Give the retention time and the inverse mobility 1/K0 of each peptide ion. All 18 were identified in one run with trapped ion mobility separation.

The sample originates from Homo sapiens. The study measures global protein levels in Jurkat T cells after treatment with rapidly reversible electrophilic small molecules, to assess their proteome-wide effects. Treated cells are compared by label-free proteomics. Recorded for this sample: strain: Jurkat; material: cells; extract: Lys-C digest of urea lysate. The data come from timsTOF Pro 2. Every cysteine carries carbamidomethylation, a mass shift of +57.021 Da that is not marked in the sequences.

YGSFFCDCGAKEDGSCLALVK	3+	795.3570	35.2	0.999
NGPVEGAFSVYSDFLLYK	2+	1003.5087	48.7	1.190
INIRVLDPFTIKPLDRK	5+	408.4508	36.6	0.763
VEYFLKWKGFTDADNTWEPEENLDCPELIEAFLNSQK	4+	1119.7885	50.0	0.937
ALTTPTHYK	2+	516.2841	17.5	0.856
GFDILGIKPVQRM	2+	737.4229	38.1	1.044
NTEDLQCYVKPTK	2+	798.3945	23.9	1.052
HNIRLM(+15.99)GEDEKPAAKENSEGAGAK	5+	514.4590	14.9	0.835
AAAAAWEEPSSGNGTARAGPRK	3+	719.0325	18.9	0.901
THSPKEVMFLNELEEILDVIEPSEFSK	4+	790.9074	56.2	1.001
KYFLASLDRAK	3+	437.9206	25.7	0.776
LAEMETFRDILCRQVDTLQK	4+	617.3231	40.8	0.835
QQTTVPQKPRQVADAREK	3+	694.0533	15.0	0.895
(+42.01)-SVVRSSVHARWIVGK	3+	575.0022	27.3	0.855
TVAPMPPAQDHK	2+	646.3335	18.3	0.930
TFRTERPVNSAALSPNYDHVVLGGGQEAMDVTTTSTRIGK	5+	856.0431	31.6	1.103
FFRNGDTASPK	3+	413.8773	17.5	0.729
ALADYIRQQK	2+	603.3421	25.0	0.949